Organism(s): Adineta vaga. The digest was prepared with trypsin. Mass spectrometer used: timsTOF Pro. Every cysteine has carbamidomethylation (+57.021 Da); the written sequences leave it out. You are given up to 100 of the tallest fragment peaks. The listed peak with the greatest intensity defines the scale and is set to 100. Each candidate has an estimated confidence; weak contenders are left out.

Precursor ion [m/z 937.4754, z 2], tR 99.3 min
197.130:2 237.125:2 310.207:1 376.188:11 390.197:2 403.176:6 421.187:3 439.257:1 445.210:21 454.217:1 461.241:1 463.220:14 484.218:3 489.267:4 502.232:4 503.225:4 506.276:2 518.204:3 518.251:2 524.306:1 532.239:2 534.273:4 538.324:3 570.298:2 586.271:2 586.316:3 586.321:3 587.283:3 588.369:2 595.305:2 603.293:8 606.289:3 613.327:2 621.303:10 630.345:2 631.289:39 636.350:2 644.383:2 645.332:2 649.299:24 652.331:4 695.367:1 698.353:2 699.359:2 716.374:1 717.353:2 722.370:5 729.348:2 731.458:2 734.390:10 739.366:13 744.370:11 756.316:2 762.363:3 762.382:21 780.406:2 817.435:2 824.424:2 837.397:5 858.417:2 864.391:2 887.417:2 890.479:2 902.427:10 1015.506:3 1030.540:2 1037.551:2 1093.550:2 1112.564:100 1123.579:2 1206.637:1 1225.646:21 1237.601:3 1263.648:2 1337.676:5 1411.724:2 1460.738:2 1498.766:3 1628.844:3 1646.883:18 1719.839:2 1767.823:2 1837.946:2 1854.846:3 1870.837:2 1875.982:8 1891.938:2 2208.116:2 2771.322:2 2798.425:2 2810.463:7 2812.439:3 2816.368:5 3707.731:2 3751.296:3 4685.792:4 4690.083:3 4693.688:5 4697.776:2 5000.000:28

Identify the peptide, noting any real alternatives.
DIFSWLPLYSYVDAGK [almost certain]

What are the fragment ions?
- y10, 1112.56
- b5-H2O, 631.29
- b5, 649.30
- b6, 762.38
- b4-H2O, 445.21
- y11, 1225.65
- b4, 463.22
- y7, 739.37
- b3, 376.19
- b6-H2O, 744.37
- y8, 902.43
- a5, 621.30
- a6, 734.39
- int(FSW-H2O), 403.18
- y5, 489.27
- int(IFSW), 534.27
- y6, 652.33
- y9, 1015.51
- int(FSW), 421.19
- y13, 1498.77
- y12, 1411.72
- y11²⁺, 613.33
- y4, 390.20
- int(PLYS), 461.24